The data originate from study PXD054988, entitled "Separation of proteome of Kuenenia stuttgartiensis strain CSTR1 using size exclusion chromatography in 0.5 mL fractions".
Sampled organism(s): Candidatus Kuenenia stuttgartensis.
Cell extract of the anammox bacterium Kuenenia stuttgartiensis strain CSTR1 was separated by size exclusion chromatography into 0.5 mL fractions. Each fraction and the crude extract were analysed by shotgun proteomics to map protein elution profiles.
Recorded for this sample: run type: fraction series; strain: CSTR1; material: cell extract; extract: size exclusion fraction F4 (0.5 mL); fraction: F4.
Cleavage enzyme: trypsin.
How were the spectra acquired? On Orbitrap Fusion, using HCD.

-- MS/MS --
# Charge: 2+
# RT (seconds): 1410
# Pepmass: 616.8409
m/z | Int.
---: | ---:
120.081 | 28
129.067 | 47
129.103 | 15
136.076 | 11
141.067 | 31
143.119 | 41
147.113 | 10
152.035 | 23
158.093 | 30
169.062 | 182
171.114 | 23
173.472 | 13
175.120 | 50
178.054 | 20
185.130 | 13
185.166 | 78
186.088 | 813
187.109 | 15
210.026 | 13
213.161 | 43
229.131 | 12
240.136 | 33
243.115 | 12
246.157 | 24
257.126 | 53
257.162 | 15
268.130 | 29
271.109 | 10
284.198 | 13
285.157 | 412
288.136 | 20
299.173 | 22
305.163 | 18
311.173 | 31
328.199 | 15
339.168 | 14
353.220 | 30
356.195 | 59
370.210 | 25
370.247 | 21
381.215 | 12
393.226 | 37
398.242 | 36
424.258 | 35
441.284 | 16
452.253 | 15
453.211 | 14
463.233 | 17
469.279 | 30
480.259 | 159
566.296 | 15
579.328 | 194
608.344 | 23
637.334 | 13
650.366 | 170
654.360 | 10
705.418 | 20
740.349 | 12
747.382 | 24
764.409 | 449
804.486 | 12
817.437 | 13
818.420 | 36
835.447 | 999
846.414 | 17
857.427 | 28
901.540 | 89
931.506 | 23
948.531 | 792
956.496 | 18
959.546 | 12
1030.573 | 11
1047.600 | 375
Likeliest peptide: GQVIANAVSFAR
Reliability: very high, 99%
Modifications: none
Cleavages seen: 10 of 11
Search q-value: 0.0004
Protein's organism: Kuenenia stuttgartiensis
Peaks accounted for:
120.081  imm F
143.119  internal-AV-CO
158.093  a2
169.062  b2-NH3
171.114  internal-AV
175.120  y1
185.130  internal-IA
185.166  internal-VI-CO
186.088  b2
187.109  internal-VS
213.161  internal-VI
229.131  y2-NH3
246.157  y2
257.126  internal-ANA
257.162  a3
268.130  b3-NH3
284.198  internal-VIA
285.157  b3
299.173  internal-IAN
356.195  internal-ANAV
370.210  internal-IANA
370.247  a4
381.215  b4-NH3
393.226  y3
398.242  b4
441.284  a5
452.253  b5-NH3
463.233  y4-NH3
469.279  b5
480.259  y4
566.296  b6-NH3
579.328  y5
637.334  b7-NH3
650.366  y6
654.360  b7
747.382  y7-NH3
764.409  y7
817.437  y8-H2O
818.420  y8-NH3
835.447  y8
931.506  y9-NH3
948.531  y9
1030.573  y10-NH3
1047.600  y10